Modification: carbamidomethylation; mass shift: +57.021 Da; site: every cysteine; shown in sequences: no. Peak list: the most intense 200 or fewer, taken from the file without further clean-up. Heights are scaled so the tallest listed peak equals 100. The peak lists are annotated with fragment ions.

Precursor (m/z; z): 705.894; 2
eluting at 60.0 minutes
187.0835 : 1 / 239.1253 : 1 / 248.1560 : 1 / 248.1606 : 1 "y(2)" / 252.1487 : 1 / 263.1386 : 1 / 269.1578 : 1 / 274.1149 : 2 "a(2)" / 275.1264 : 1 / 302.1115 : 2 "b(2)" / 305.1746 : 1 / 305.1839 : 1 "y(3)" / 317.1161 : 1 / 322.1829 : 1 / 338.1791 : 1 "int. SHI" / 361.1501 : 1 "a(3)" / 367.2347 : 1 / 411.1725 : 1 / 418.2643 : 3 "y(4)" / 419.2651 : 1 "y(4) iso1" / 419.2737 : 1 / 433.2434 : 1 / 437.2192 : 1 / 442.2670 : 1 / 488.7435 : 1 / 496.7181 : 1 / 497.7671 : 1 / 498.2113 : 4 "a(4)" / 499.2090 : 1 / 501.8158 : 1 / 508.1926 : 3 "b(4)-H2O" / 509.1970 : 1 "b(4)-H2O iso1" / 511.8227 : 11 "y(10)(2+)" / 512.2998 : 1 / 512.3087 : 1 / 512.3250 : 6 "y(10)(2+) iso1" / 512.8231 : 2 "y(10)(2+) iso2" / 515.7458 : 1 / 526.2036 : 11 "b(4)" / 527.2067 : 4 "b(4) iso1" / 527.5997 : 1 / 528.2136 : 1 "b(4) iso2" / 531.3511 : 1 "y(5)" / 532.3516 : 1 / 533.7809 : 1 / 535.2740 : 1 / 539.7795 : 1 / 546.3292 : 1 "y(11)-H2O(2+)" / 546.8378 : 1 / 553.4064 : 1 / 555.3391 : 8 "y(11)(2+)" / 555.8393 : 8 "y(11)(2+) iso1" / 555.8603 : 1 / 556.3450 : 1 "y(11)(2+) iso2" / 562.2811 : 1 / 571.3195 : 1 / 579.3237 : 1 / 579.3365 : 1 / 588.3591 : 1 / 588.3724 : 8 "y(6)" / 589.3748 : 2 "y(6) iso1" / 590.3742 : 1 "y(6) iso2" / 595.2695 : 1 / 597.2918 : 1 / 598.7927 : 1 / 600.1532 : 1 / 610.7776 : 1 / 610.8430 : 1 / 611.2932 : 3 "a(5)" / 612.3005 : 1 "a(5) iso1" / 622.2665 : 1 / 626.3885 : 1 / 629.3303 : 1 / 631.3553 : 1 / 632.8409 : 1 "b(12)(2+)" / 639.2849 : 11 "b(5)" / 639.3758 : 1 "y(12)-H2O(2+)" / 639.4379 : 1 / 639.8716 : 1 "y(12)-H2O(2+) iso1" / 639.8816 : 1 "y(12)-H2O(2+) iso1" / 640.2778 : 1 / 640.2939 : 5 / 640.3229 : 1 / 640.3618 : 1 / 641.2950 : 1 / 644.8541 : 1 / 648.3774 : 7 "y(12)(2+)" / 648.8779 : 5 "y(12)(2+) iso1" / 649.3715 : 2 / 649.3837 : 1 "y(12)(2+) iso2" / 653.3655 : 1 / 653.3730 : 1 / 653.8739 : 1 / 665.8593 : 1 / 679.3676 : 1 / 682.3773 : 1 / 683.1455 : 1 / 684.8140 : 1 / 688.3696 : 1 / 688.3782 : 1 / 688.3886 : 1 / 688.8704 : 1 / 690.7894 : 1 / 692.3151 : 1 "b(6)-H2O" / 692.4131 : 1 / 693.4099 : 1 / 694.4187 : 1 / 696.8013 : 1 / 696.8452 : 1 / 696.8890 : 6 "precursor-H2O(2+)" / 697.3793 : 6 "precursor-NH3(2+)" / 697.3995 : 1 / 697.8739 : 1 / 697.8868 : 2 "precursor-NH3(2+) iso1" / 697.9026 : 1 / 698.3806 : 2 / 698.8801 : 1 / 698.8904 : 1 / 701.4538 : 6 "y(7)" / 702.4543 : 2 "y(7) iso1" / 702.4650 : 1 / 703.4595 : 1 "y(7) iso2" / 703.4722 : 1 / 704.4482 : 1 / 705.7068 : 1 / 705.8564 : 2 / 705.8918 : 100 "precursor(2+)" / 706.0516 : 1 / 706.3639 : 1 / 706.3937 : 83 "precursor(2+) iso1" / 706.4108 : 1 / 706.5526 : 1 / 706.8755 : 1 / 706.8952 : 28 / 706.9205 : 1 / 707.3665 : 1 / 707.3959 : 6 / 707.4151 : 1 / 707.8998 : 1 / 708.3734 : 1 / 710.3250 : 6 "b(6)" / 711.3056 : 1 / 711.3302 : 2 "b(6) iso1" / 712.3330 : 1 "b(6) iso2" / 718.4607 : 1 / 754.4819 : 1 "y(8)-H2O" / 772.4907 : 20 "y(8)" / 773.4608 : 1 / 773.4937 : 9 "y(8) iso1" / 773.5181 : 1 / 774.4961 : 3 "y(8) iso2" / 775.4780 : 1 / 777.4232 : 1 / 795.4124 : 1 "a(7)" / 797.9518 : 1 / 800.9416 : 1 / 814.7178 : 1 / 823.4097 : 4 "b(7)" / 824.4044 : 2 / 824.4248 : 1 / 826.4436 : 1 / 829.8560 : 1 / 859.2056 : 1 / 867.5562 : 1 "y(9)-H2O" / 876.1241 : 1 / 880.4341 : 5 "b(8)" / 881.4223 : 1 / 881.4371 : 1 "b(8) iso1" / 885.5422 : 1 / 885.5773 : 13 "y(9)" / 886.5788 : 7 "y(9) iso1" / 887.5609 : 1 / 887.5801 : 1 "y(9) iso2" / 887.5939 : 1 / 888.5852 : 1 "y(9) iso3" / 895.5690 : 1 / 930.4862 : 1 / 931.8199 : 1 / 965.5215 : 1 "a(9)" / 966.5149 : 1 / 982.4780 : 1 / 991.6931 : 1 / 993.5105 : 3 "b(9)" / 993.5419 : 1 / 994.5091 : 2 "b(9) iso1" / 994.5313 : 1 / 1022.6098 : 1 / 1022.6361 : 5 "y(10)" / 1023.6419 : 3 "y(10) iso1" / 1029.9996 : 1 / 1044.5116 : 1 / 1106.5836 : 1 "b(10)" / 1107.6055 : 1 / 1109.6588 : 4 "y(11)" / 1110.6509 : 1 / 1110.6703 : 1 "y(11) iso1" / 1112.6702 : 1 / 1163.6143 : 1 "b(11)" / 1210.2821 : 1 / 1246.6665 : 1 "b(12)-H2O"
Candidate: DWSHIALGLLGTK
Reliability: 99%
Elemental formula: C65H103N17O18; Calculated monoisotopic mass: 1409.7667 Da; Explained intensity: 77%; Source protein: pyruvate synthase (NEF87_002875, A0ABY6HSU5); Residues whose order the peaks leave open: none

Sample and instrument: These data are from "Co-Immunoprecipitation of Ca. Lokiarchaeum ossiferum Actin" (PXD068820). The sample is from Candidatus Lokiarchaeum ossiferum. The sample: material: formaldehyde-crosslinked cell lysate; treatment: anti-Lokiactin antibody pull-down; extract: immunoprecipitation, on-bead digest. The digest was prepared with trypsin. Mass spectrometer used: timsTOF HT.